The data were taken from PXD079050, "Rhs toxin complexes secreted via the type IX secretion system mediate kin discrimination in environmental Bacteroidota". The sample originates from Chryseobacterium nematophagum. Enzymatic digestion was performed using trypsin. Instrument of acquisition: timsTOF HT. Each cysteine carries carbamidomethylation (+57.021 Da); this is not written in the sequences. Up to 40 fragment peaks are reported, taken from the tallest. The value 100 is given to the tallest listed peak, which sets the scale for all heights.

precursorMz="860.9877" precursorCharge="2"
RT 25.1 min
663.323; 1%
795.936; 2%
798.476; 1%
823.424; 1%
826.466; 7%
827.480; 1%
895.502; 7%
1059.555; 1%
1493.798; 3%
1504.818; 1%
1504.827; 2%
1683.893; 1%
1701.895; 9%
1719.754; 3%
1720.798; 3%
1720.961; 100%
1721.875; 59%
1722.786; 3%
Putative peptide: KVGEELGIPHHLVHR (low)
Peaks accounted for: 798.476 is a8, 826.466 is b8, 895.502 is y7, 1493.798 is y13, 1720.961 is precursor